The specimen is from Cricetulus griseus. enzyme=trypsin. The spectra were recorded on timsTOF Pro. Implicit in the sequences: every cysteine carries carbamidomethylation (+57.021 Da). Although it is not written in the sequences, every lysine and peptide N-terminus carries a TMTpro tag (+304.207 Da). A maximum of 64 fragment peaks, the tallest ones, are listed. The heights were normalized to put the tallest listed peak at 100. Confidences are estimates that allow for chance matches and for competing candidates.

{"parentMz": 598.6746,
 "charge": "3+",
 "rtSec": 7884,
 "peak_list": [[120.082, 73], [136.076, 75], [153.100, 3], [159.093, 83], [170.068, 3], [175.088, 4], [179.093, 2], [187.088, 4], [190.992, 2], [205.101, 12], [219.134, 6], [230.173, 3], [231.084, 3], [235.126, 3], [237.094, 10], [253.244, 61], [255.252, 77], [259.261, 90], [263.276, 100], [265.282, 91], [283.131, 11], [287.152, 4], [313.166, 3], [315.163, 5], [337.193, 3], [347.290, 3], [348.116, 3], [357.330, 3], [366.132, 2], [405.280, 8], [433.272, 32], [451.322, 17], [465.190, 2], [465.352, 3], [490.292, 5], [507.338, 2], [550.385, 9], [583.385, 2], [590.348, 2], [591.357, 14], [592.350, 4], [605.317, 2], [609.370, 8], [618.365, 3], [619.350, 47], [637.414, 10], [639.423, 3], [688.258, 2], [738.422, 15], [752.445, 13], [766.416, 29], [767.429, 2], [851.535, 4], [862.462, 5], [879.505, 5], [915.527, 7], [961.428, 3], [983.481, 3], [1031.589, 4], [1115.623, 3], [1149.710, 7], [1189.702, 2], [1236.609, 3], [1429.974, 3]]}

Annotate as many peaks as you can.
451.322 (y1 +K), 550.385 (y2 +V), 637.414 (y3 +S), 752.445 (y4 +D), 433.272 (b1 +Q), 619.350 (b2 +W), 766.416 (b3 +F), 879.505 (b4 +I), 862.462 (b4-NH3), 405.280 (a1), 591.357 (a2), 738.422 (a3), 120.082 (immonium F), 136.076 (immonium Y), 159.093 (immonium W)

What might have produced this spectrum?
QWFIYDSVK [99%]

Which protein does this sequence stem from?
Solute carrier family 25 member 3 (Slc25a3, A0A8C2M651), residues 325 to 333 (not unique: other genes encoding it, 2).

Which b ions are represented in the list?
b1, b2, b3 and b4.